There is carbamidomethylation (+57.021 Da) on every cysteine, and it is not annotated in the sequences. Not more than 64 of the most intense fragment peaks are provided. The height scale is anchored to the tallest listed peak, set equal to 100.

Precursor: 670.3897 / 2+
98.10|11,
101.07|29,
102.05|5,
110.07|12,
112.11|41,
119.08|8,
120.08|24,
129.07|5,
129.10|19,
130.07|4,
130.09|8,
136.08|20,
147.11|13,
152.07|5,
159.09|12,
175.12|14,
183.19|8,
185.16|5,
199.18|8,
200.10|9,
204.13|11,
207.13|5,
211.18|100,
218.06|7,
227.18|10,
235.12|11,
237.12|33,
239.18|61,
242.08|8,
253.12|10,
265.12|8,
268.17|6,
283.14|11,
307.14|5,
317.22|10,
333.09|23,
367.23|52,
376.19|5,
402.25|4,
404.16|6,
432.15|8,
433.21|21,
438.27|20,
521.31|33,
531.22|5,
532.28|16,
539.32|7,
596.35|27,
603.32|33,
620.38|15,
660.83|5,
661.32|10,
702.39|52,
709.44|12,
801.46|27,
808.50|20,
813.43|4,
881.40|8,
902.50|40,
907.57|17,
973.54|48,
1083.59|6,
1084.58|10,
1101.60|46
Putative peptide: [Delta:H(2)C(2)]-VLQATVVAVGSGGR
Assignment confidence: 85%
Not ruled out: anything else (prob. 15%)
Calculated mass: 1338.7619 Da
Matched intensity: 58%
Measured neutral mass: 1338.765 Da
Stretches of unproven order: V1-L2, S11-G13
Annotated peaks: 98.10 a1 | 101.07 immonium Q | 175.12 y1 | 200.10 internal-QA | 211.18 a2 | 239.18 b2 | 367.23 b3 | 376.19 y4 | 433.21 y5 | 438.27 b4 | 521.31 b5-H2O | 532.28 y6 | 539.32 b5 | 603.32 y7 | 620.38 b6-H2O | 702.39 y8 | 801.46 y9 | 902.50 y10 | 973.54 y11 | 1083.59 y12-H2O | 1084.58 y12-NH3 | 1101.60 y12

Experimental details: Sample from Taeniopygia guttata. Conditions of this sample: run type: fraction series; extract: RIPA buffer protein extract, SDS-PAGE in-gel tryptic digest. The digest was prepared with trypsin. Spectra were recorded on Q Exactive using HCD fragmentation.